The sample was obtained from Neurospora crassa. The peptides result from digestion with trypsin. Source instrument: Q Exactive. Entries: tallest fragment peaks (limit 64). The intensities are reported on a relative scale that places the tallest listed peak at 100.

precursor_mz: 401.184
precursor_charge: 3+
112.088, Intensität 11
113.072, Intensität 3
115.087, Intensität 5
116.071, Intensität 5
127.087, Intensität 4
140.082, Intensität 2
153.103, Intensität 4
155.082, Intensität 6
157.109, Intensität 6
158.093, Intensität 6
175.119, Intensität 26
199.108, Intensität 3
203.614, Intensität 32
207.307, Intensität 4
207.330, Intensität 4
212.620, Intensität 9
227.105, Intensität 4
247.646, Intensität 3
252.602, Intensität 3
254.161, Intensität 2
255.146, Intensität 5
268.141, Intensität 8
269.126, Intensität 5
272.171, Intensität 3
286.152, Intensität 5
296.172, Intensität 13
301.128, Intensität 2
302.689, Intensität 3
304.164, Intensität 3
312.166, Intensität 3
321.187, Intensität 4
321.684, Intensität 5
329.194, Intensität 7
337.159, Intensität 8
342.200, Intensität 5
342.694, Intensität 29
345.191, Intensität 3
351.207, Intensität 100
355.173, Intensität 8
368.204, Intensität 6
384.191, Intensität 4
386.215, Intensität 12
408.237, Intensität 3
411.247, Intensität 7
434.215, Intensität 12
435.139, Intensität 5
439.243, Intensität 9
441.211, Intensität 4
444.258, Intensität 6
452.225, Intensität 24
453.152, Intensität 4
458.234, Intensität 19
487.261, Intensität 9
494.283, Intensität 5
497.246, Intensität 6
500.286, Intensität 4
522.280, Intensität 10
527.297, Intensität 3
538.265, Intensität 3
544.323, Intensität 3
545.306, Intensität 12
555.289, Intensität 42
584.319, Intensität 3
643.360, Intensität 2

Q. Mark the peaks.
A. 175.119 is y1 | 304.164 is y2 | 458.234 is y4 | 555.289 is y5 | 286.152 is b2 | 453.152 is b3 | 157.109 is y1-H2O | 158.093 is y1-NH3 | 384.191 is y3-NH3 | 441.211 is y4-NH3 | 538.265 is y5-NH3 | 268.141 is b2-H2O | 269.126 is b2-NH3 | 355.173 is b3-H3PO4 | 435.139 is b3-H2O | 452.225 is b4-H3PO4 | 112.088 is imm. R-NH3

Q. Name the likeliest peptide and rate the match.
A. ERS[+79.9663]PPPGPER (near certain)

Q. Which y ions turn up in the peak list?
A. y1, y2, y4 and y5.

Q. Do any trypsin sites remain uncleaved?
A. 1 in total, after R2.

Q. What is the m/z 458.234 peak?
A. You are looking at y4 at m/z 458.234, which corresponds to the last 4 residues (GPER), charge 1+.